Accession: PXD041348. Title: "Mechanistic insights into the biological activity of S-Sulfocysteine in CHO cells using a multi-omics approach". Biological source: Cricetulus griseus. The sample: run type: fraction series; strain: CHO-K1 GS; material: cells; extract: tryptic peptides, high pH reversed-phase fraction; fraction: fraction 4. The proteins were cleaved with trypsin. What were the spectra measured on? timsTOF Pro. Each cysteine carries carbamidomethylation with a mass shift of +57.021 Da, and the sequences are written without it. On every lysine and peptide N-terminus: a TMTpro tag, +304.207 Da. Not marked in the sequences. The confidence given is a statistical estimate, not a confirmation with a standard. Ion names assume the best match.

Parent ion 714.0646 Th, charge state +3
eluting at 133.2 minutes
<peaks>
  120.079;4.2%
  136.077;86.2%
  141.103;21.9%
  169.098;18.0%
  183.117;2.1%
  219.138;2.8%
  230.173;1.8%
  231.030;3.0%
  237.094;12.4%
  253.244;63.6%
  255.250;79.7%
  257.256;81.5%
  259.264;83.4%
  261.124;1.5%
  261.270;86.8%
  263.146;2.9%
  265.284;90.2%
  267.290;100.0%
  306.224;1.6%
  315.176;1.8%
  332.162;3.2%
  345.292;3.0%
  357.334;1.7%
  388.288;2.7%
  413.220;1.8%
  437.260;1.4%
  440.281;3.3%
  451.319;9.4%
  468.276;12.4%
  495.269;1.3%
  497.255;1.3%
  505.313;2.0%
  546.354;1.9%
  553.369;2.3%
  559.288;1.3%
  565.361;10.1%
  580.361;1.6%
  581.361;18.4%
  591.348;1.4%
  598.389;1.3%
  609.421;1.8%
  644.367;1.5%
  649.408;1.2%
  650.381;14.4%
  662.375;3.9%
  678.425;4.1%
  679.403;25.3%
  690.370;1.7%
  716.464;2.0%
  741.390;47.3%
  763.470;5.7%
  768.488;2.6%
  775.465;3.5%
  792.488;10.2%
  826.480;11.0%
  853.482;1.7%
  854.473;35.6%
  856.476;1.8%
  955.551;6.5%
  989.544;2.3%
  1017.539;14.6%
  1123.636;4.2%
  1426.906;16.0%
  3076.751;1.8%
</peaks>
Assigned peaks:
451.32,y1 +K
565.36,y2 +N
679.40,y3 +N
792.49,y4 +L
955.55,y5 +Y
1123.64,y7 +PA
468.28,b1 +Y
581.36,b2 +I
741.39,b3 +C
854.47,b4 +I
1017.54,b5 +Y
662.38,y3-NH3
775.47,y4-NH3
440.28,a1
553.37,a2
826.48,a4
989.54,a5
332.16,internal-YPA
559.29,internal-PAYLN
136.08,Y immonium
Peptide call: YICIYPAYLNNK (near certain)
Precursor mass error: +1.7 ppm
Intensity explained: 30%
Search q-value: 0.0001
Source protein: Signal recognition particle 19 kDa protein (Srp19, A0A3L7I977)
Location: 15-26
Species: Cricetulus griseus
Measured neutral mass: 2139.172 Da
Stretches of unproven order: P6-A7